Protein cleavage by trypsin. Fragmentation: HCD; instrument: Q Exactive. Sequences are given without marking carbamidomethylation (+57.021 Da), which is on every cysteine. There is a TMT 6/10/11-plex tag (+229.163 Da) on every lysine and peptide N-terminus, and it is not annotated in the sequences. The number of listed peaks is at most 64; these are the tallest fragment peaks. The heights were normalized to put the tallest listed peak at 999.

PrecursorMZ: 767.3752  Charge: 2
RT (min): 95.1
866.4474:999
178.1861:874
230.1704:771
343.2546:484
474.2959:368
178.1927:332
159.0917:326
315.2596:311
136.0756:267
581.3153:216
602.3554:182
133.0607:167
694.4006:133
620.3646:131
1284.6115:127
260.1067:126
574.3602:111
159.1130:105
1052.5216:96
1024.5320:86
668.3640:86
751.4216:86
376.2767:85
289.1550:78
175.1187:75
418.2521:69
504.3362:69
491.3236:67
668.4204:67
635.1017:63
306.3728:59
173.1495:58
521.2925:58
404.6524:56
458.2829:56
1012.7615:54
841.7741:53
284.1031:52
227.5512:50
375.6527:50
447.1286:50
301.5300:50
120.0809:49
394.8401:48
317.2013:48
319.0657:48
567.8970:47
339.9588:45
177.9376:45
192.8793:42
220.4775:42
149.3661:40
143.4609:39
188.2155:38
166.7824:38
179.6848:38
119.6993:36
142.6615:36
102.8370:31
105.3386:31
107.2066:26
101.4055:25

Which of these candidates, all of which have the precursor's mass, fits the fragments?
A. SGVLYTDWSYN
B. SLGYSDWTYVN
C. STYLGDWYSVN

The answer is C. The matched b and y ions number 2 for A, 2 for B and 8 for C.

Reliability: 99%
Identified fragments: 133.0607 y(1); 317.2013 b(1); 418.2521 b(2); 581.3153 b(3); 694.4006 b(4); 751.4216 b(5); 866.4474 b(6); 1052.5216 b(7); 1284.6115 b(9)-H2O; 1024.5320 a(7); 136.0756 immonium Y; 159.0917 immonium W; 230.1704 tag ion